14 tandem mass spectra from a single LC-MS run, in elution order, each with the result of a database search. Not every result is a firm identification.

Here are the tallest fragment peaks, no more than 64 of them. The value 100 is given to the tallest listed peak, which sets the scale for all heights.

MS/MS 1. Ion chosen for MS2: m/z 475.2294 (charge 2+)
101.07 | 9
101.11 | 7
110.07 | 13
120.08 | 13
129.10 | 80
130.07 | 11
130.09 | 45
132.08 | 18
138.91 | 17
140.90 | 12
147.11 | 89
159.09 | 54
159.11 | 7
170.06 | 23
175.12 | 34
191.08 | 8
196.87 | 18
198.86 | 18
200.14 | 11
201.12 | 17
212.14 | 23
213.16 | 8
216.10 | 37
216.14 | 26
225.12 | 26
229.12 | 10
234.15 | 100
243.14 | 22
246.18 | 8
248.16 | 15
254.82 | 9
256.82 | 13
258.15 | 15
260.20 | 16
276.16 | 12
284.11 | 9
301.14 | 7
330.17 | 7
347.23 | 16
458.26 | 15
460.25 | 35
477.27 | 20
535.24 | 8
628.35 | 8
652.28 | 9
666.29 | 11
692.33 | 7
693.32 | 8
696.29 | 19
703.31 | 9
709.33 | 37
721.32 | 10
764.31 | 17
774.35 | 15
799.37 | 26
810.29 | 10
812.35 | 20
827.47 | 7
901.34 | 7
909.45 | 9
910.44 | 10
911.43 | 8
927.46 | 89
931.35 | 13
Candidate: not identified

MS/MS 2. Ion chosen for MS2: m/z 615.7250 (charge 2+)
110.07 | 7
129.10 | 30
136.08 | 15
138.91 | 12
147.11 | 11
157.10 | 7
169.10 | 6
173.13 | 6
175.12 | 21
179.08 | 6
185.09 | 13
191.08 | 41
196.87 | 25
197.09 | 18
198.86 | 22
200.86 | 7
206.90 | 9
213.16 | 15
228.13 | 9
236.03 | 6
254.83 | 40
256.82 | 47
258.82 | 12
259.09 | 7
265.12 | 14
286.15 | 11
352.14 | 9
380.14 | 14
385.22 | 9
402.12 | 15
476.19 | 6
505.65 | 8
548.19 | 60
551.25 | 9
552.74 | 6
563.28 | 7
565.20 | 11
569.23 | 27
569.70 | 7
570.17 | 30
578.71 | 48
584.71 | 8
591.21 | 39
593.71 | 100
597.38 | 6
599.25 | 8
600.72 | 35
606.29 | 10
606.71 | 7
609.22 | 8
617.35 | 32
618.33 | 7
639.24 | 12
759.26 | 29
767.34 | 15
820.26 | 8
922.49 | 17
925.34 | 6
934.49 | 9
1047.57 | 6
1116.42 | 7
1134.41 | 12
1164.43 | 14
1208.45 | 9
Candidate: unassigned

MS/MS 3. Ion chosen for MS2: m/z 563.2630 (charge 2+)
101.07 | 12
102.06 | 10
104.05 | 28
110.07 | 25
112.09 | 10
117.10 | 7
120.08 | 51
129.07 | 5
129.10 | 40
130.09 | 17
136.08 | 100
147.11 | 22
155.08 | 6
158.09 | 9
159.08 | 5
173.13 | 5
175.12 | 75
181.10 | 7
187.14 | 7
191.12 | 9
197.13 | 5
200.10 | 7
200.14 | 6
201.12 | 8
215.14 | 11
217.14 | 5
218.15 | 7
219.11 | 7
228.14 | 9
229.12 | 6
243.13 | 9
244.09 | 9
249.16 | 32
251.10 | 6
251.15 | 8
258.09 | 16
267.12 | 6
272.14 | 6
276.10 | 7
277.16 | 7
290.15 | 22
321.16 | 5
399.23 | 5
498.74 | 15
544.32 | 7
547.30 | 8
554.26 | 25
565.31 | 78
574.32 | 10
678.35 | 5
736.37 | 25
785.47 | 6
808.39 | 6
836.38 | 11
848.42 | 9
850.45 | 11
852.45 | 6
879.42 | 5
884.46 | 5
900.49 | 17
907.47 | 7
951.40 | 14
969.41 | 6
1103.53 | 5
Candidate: unassigned

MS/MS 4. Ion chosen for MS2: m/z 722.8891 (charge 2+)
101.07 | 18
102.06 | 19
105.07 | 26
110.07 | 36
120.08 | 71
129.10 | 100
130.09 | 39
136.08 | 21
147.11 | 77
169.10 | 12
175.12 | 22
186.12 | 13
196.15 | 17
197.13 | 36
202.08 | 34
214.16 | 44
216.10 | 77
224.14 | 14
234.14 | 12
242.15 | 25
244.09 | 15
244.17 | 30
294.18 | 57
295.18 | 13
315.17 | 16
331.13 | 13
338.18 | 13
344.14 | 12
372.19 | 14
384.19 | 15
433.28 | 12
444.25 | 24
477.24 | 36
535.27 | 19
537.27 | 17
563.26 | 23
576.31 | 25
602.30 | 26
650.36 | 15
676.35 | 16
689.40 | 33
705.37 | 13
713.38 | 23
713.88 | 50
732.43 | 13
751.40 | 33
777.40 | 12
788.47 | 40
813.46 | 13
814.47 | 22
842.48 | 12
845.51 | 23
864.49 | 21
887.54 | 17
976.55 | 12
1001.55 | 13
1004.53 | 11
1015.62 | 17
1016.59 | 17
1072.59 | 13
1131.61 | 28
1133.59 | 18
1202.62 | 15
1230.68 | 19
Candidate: no confident match

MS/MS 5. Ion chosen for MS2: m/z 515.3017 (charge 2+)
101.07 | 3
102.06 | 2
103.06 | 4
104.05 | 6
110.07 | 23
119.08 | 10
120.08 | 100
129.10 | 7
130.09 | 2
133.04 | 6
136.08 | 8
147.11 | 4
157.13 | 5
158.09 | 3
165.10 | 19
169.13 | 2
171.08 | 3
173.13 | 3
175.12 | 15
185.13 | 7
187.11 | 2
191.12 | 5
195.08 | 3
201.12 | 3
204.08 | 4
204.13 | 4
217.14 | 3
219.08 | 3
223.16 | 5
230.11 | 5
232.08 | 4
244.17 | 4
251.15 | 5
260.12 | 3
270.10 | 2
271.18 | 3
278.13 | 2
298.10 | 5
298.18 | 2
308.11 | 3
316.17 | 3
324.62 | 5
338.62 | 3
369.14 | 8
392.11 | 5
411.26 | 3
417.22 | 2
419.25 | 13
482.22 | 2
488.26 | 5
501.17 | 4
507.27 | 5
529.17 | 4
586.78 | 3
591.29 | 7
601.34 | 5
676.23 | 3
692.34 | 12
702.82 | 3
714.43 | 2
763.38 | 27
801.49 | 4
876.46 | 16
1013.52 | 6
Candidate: LAMLIAGANR
Posterior probability: 0.90
Protein match: Lysyl-tRNA synthetase (MSK1, A0A1D8PQY7); Position in protein: 510-519; Protein's organism: Candida albicans
Peaks accounted for: {"M immonium": 104.05, "a2": 157.13, "y1-17": 158.09, "y1": 175.12, "b2": 185.13, "b3": 316.17, "y4": 417.22, "y5": 488.26, "y6": 601.34, "y7": 714.43}

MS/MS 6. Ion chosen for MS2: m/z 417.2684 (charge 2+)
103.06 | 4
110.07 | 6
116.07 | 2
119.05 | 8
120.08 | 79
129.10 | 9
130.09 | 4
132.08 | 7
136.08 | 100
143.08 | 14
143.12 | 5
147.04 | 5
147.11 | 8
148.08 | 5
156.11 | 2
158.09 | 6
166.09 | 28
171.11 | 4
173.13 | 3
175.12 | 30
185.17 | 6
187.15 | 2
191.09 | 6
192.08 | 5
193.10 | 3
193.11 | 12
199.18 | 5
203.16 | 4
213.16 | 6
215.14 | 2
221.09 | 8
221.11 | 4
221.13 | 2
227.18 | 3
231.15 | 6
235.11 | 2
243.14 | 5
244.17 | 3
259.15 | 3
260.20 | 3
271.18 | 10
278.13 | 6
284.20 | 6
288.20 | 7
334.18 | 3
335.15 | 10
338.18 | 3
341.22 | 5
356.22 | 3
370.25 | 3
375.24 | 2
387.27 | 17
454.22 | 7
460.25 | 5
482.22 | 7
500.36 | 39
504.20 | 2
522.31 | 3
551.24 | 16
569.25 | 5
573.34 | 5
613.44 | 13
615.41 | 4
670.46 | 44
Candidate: YGILVLR
Posterior probability: 0.95
Protein match: T-complex protein 1 subunit theta (CCT8, P47828); Position in protein: 305-311; Protein's organism: Candida albicans
Peaks accounted for: {"Y immonium": 136.08, "internal-GI-28": 143.12, "y1-17": 158.09, "internal-GI": 171.11, "y1": 175.12, "internal-LV-28": 185.17, "a2": 193.10, "internal-IL-28": 199.18, "internal-LV": 213.16, "b2": 221.09, "internal-IL": 227.18, "y2-17": 271.18, "internal-GIL": 284.20, "y2": 288.20, "b3": 334.18, "y3-17": 370.25, "y3": 387.27, "y4": 500.36, "y5": 613.44, "y6": 670.46}

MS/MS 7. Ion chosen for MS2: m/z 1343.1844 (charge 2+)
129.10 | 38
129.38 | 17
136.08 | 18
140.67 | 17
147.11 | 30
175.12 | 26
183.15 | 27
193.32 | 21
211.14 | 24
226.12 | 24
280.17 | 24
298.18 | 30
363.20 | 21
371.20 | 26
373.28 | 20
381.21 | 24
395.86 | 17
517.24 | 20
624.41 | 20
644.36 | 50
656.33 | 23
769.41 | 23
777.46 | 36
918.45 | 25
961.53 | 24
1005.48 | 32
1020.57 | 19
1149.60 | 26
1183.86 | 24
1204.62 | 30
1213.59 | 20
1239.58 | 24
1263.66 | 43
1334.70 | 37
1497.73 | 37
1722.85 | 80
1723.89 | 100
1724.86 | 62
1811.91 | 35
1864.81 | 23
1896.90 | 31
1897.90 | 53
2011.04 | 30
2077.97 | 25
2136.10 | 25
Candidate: no confident match

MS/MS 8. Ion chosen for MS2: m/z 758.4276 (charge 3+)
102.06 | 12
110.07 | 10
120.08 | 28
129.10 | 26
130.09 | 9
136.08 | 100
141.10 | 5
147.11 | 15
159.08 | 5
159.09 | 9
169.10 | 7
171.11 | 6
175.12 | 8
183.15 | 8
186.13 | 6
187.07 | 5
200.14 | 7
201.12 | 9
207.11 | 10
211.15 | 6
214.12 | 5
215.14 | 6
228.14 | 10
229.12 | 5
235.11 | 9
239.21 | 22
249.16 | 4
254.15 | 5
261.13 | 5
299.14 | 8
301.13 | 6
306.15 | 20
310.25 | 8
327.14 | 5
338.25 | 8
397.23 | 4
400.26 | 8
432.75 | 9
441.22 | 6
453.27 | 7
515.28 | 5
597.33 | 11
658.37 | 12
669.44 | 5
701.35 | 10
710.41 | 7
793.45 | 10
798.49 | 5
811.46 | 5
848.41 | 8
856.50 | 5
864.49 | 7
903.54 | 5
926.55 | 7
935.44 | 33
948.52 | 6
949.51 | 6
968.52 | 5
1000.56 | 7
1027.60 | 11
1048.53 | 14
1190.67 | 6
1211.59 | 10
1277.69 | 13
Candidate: none found

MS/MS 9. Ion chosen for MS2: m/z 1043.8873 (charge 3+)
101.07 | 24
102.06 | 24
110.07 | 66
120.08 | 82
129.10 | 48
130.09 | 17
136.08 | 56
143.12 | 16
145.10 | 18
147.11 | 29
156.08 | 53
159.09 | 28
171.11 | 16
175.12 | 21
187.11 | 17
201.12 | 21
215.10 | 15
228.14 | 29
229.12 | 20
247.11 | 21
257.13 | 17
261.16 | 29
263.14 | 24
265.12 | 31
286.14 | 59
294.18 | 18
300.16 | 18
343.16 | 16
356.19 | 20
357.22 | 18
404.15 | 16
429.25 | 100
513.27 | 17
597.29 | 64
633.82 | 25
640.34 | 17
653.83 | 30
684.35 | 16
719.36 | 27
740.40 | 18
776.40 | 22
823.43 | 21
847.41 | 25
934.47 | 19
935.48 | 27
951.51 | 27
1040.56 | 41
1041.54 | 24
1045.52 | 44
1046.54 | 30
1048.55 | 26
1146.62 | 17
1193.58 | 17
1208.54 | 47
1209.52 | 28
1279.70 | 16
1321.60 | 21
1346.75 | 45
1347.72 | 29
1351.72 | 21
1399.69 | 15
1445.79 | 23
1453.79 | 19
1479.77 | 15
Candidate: no peptide assigned

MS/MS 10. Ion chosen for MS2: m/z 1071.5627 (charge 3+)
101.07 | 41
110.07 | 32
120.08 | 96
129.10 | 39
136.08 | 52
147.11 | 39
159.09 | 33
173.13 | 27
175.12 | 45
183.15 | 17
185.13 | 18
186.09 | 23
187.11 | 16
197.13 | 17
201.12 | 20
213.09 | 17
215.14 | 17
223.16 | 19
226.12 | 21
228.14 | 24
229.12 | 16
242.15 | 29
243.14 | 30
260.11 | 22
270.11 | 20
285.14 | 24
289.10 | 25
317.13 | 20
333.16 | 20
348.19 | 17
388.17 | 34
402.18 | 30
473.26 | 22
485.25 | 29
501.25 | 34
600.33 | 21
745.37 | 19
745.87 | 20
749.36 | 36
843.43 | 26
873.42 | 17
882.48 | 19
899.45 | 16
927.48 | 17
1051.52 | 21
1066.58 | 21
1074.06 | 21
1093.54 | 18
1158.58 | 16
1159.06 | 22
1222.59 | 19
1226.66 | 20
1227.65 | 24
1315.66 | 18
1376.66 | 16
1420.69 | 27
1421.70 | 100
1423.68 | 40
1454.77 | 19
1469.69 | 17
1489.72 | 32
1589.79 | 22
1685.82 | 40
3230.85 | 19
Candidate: FGQLNSIIANAGVLEPVGPIESTSVDDWKR
Posterior probability: 0.60
Peaks accounted for: {"Q immonium": 101.07, "F immonium": 120.08, "W immonium": 159.09, "y1": 175.12, "internal-AGV": 228.14, "b3": 333.16, "y13^2": 745.37, "y13^2 M+1": 745.87, "y15^2": 843.43, "y16-17^2": 899.45, "b9-17": 927.48, "y9": 1093.54, "y10": 1222.59, "y13": 1489.72, "y15": 1685.82}

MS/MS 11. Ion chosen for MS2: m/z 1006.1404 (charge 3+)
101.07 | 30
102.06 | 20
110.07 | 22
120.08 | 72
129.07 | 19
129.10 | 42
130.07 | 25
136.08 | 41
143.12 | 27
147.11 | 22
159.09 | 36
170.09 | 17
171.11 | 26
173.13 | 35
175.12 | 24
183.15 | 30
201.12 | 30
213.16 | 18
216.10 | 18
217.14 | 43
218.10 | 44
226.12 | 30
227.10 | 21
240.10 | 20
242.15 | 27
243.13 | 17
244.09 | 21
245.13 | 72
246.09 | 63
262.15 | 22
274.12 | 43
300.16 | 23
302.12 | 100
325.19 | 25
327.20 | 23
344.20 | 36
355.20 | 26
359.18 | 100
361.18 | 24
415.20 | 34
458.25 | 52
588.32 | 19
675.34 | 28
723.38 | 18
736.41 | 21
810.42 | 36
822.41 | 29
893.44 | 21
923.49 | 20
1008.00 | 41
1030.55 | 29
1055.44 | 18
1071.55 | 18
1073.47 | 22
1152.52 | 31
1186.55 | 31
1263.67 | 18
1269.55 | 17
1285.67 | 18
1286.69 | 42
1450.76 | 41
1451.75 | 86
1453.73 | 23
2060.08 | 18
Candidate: GTNMQC[+57.0215]LTPGAVIGEEC[+57.0215]QFLSANLYSR
Posterior probability: 0.60
Peaks accounted for: {"Q immonium": 101.07, "E immonium": 102.06, "F immonium": 120.08, "Y immonium": 136.08, "y1": 175.12, "a3": 245.13, "y2": 262.15, "y6": 723.38, "y7": 810.42, "y8": 923.49}

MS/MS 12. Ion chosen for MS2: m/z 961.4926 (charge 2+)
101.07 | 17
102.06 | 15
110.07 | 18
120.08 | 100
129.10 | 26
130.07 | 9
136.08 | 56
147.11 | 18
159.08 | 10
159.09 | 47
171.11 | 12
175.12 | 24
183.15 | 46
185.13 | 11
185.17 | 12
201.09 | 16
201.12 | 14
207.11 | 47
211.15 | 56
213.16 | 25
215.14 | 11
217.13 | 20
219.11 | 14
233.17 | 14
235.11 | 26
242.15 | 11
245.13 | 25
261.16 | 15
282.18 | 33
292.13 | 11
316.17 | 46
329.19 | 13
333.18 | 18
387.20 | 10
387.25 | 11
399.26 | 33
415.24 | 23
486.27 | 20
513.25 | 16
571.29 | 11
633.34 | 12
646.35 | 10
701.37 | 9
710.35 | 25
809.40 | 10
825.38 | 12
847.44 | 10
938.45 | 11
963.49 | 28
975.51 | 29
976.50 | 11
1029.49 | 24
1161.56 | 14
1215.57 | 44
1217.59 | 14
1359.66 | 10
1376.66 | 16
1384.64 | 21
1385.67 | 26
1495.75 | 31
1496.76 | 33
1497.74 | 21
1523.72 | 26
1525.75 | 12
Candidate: AVRDEIYQWAGSFPLAV
Posterior probability: 0.50
Peaks accounted for: {"Q immonium": 101.07, "E immonium": 102.06, "F immonium": 120.08, "Y immonium": 136.08, "W immonium": 159.09, "b2": 171.11, "internal-PLA": 282.18, "internal-GSF": 292.13, "y4": 399.26, "b5": 571.29, "b7": 847.44, "b8": 975.51, "b9": 1161.56, "b10-17": 1215.57, "b12-17": 1359.66, "b12": 1376.66, "a13": 1495.75, "a13 M+1": 1496.76, "b13": 1523.72}

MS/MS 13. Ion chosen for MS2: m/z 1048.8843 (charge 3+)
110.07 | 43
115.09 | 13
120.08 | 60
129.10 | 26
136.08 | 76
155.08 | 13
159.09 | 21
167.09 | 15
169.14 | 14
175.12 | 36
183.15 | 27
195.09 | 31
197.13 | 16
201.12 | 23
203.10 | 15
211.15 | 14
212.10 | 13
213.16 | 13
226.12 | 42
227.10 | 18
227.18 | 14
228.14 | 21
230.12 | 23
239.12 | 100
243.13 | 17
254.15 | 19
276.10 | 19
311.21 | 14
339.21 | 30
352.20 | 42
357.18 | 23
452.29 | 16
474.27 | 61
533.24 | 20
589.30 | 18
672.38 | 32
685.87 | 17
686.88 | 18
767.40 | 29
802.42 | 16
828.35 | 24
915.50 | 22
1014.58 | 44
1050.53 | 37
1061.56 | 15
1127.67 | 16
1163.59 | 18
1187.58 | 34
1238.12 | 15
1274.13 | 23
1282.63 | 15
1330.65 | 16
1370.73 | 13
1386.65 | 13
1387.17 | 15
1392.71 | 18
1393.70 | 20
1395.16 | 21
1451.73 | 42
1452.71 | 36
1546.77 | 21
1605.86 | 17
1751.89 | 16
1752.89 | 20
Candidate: not identified

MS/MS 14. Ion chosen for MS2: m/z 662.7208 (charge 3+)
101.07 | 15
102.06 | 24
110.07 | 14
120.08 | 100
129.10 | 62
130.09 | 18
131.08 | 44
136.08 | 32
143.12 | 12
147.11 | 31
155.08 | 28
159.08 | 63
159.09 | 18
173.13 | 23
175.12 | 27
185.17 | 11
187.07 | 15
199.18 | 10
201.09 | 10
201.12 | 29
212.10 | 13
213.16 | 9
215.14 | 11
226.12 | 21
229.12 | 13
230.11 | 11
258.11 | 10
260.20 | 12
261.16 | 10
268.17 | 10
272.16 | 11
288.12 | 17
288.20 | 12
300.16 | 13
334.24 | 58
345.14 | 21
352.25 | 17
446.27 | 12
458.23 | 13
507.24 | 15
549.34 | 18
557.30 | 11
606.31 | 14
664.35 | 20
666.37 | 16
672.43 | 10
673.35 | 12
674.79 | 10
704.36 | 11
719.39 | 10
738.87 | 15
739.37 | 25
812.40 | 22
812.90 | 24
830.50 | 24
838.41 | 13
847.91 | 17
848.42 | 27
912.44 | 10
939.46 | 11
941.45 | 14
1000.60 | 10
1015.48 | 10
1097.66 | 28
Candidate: no peptide assigned
Some peaks fit a peptide that may have been co-isolated: SAADIVFLAPGLSAIIDALK, charge 3, m/z 662.39; its peaks: y1 147.11, b2 159.08, b3 230.11, y2 260.20, b4 345.14, b5 458.23, b6 557.30, y6 672.43, b7 704.36, y8 830.50, y10 1000.60, y11 1097.66

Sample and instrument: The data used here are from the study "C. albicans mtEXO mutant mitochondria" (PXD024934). The sample comes from Candida albicans. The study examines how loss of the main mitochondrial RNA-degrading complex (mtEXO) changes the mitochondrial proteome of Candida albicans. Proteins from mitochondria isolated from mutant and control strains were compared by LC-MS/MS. Sample conditions: material: isolated mitochondria; extract: FASP trypsin digest. Protease for the digest: trypsin. Setup: LTQ Orbitrap Elite, HCD.